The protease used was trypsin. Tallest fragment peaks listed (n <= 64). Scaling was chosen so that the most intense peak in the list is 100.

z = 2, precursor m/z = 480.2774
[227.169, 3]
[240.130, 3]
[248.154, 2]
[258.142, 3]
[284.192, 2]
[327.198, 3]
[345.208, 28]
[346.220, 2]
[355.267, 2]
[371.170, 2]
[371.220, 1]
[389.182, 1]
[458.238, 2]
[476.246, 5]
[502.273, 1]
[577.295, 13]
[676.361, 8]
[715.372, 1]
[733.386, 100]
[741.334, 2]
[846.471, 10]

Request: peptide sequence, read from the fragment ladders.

From precursor m/z 480.2774 and charge 2+, the neutral mass comes to 958.540 Da.

Here is the y series, read from the C-terminus and starting from water plus a proton (19.018):
y2 248.154: +229.136 = a gap consistent with K + T
y3 345.208: +97.054 = P
y4 476.246: +131.038 = M
y5 577.295: +101.049 = T
y6 676.361: +99.066 = V
y7 733.386: +57.025 = G
y8 846.471: +113.085 = L/I
MH+ minus the last y ion: 113.08 = L/I

b fragments, read from the N-terminus, starting with one proton (1.007):
b2 227.169: +226.162 = a gap consistent with L/I + L/I
b3 284.192: +57.023 = G

What the steps support is LLGVTMP<229.136>; they leave the rest open. L is written for L/I.

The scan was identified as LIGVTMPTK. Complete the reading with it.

TK weighs 229.143, for the gap of 229.136.
Whole peptide: calculated 958.552 Da, measured 958.540.

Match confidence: 0.99
Assignments: y7 (733.386); y3 (345.208); y5 (577.295); y8 (846.471); y6 (676.361); y4 (476.246); int. GVT (258.142); y3-H2O (327.198); b2 (227.169); int. GVT-H2O (240.130); b3 (284.192); y2 (248.154); y4-H2O (458.238); y7-H2O (715.372); int. GVTM (389.182)